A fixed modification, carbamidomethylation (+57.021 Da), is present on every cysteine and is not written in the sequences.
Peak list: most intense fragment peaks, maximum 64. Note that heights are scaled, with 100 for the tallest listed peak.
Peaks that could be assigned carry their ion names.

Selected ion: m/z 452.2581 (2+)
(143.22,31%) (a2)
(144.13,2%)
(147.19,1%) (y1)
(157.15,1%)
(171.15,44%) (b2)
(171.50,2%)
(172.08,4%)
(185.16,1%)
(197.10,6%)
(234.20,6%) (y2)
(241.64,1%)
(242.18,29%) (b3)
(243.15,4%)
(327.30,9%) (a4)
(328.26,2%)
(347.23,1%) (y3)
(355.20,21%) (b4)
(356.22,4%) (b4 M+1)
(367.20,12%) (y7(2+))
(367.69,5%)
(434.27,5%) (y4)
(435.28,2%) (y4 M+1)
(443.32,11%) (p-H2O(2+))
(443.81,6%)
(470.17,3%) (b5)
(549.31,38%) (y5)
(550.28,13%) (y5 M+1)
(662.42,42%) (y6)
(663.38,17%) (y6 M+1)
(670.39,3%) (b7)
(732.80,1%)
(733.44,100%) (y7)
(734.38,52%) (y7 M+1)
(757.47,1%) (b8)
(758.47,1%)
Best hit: GLAIDSISK
Chance of being right: 99%
Other contenders: none close
Chemical formula: C39H70N10O14
Calculated mass: 902.5073 Da
Explained intensity: 92%
Bonds covered: 7 of 8
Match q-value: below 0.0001
Precursor neutral mass: 902.502 Da

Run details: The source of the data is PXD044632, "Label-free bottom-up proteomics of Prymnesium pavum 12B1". The sample material stems from Prymnesium parvum. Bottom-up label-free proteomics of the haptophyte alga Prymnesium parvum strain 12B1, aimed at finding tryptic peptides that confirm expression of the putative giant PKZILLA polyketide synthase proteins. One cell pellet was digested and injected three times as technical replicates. Experimental condition: strain: 12B1; material: lyophilized cell pellet; extract: tryptic peptides (urea/SDS lysate). Protein digestion was performed with trypsin. Spectra were acquired by CID fragmentation; the instrument was Orbitrap Fusion. Fragment m/z values are accurate only to about 0.5.